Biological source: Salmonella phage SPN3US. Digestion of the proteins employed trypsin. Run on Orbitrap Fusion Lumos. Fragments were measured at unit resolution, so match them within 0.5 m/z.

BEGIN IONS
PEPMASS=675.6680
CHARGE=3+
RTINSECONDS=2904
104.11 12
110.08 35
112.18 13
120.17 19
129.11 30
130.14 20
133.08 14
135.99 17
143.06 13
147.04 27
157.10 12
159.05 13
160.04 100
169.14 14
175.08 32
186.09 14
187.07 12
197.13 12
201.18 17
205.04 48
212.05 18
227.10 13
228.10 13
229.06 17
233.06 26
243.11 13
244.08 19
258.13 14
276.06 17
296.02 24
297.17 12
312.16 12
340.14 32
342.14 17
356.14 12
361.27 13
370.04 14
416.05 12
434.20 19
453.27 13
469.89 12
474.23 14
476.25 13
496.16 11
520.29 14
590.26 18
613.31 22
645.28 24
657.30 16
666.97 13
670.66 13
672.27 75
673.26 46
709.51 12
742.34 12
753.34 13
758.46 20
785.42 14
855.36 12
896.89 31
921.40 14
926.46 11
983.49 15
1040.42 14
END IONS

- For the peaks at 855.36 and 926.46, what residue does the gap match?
  For a gap of 71.10, the match is alanine (A), with residue mass 71.04.

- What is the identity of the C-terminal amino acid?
  K, that is, lysine.

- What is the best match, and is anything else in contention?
  - MTPNQLHYNALEHDTLK, probability 0.99

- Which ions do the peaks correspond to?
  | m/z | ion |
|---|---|
| 104.11 | immonium M |
| 110.08 | immonium H |
| 129.11 | y1-H2O |
| 135.99 | immonium Y |
| 147.04 | y1 |
| 205.04 | a2 |
| 233.06 | b2 |
| 243.11 | y2-NH3 |
| 312.16 | b3-H2O |
| 361.27 | y3 |
| 476.25 | y4 |
| 613.31 | y5 |
| 670.66 | y11++ |
| 742.34 | y6 |
| 855.36 | y7 |
| 896.89 | y15++ |
| 926.46 | y8 |
| 1040.42 | y9 |